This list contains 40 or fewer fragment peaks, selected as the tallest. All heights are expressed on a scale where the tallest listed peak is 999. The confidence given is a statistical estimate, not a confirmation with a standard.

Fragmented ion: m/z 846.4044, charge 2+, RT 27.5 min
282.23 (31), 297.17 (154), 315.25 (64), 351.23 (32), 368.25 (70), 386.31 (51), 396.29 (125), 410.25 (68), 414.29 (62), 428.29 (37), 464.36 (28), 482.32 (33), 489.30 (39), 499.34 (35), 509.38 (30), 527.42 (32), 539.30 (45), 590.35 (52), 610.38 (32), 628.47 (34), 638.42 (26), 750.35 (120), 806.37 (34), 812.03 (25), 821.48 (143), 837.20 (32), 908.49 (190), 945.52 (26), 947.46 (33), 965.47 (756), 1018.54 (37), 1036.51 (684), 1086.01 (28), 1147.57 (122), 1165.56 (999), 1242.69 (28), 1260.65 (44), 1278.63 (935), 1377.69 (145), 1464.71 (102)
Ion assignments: 489.30 = y5; 590.35 = y6 +T; 750.35 = y7 +C(+57.02); 821.48 = y8 +A; 908.49 = y9 +S; 965.47 = y10 +G; 1036.51 = y11 +A; 1165.56 = y12 +E; 1278.63 = y13 +I; 1377.69 = y14 +V; 1464.71 = y15 +S; 315.25 = b4; 527.42 = b6 +VI; 947.46 = y10-18; 1018.54 = y11-18; 1147.57 = y12-18; 297.17 = b4-18; 396.29 = b5-18; 509.38 = b6-18; 638.42 = b7-18; 1242.69 = b14-18; 386.31 = a5; 499.34 = a6; 628.47 = a7
Hits: {"AGVSVIEAGSAC(+57.02)TGAGER": "very high"}
Mods: carbamidomethylation on C12 | Chemical formula: C67H114N22O27S | Matched intensity: 89% | Bond coverage: 11 of 17

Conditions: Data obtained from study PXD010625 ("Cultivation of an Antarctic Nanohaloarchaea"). Enzyme: trypsin. The measurements were made on Orbitrap Fusion Lumos. Fragment masses are of low resolution, good to about 0.5 m/z.